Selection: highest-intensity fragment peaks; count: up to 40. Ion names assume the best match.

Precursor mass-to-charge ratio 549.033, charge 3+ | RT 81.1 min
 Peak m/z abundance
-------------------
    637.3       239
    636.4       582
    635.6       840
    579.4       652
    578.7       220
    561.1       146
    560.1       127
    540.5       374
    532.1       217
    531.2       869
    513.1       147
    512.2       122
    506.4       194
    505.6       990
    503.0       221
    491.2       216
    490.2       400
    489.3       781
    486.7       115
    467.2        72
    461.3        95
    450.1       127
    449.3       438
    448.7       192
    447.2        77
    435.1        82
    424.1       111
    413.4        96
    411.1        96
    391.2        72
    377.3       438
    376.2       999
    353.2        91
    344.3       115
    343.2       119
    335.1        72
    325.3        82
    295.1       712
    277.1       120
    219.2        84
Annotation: y1 +K(+229.16) at 376.2, y2 +L at 489.3, y5^2+ +ALF at 411.1, b6^2+ at 413.4, b7^2+ +A at 449.3, b8^2+ +L at 505.6, b10^2+ +FL at 635.6, b3-18 at 467.2
Suggested sequence: (+229.16)-AIALINALFLK(+229.16)
How sure: 0.70
Neutral mass: 1644.077 Da

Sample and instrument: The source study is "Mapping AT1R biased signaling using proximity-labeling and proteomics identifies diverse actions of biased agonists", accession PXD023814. Sample from Homo sapiens. The study maps proteins near the angiotensin II type 1 receptor (AT1R) after stimulation with six ligands of different bias (full agonist, partial agonist, G protein-biased and beta-arrestin-biased agonists) at 90 s, 10 min and 60 min, using APEX peroxidase proximity labeling in receptor-overexpressing cells. Biotinylated proteins were enriched and quantified by multiplexed TMT proteomics, with four independent experiments per time point. Recorded for this sample: material: cells (streptavidin-enriched proximity-labeled proteins); genotype: doxycycline-inducible AT1R-APEX overexpression; extract: biotin-streptavidin enrichment; method: TMT multiplexed labeling, Orbitrap. Digestion: trypsin. Fragmentation was done with CID. Fragments were measured at unit resolution, so match them within 0.5 m/z.